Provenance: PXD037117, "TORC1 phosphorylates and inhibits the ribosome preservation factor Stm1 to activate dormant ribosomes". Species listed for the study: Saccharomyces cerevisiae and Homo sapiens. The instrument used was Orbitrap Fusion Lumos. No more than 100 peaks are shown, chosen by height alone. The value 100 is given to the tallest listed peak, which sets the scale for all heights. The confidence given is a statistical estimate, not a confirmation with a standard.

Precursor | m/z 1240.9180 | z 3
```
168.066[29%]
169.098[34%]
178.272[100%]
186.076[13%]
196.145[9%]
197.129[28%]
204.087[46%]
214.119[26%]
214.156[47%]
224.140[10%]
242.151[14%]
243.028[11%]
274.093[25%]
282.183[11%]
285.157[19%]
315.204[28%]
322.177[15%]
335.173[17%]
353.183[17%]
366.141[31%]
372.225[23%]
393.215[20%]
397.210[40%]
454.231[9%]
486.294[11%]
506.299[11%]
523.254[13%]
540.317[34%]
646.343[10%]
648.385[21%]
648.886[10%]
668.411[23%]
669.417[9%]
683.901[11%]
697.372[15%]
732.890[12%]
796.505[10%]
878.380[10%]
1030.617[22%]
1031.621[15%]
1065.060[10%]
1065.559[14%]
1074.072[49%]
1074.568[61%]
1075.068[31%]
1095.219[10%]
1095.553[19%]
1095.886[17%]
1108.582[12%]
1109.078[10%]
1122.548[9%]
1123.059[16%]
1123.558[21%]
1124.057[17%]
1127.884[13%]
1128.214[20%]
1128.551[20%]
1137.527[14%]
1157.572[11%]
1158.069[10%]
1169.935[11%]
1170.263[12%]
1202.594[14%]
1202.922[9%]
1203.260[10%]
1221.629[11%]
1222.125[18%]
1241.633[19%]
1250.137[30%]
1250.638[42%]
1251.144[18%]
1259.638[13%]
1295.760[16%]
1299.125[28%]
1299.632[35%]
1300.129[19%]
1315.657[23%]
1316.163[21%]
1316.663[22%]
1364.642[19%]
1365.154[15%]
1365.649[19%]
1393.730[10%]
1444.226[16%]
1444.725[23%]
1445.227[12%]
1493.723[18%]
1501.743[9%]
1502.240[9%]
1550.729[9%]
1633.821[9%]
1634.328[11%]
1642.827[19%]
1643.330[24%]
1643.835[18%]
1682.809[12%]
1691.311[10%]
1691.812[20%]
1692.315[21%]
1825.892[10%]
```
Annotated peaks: 1074.568 is y20-H3PO4++ M+1, 1074.072 is y20-H3PO4++, 214.156 is a2, 397.210 is int(PALD), 1299.632 is y24-H3PO4++ M+1, 540.317 is y5, 1075.068 is y20-H3PO4++ M+2, 1299.125 is y24-H3PO4++, 372.225 is y3, 668.411 is y6, 1030.617 is y9, 1123.558 is y20++ M+1, 648.385 is y12-H3PO4++, 1692.315 is y32-H3PO4++ M+2, 393.215 is b4-NH3, 1691.812 is y32-H3PO4++ M+1, 1300.129 is y24-H3PO4++ M+2, 1364.642 is y25-H3PO4++, 1365.649 is y25-H3PO4++ M+2, 1124.057 is y20++ M+2, 1295.760 is y12-H3PO4, 1123.059 is y20++, 1031.621 is y9 M+1, 697.372 is y12++, 1365.154 is y25-H3PO4++ M+1, 322.177 is b3-NH3, 242.151 is b2, 523.254 is int(PPAQE), 732.890 is y13++, 282.183 is int(LPA), 506.299 is b5-NH3, 683.901 is y13-H3PO4++, 1157.572 is y21-H3PO4++, 1158.069 is y21-H3PO4++ M+1, 648.886 is y12-H3PO4++ M+1, 796.505 is y7, 1691.311 is y32-H3PO4++, 1393.730 is y12, 224.140 is b2-H2O, 454.231 is int(PALDG), 1550.729 is y29-H3PO4++, 669.417 is y6 M+1
Candidates, best first:
- QLPALDGSLMGPES[Phospho]PPAQEEEAPVS[Phospho]PHKKPAPQK (99%)
PTMs: phosphorylation on S14 and phosphorylation on S25 | Formula: C156H252N42O57P2S | Theoretical neutral mass: 3719.7307 Da | Error: +0.4 ppm | Measured neutral mass: 3719.732 Da | Residues the ladder does not order: Q1-L2, P3-S14, P15-E21, P23-S25, P26-H27, P30-A31, P32-K34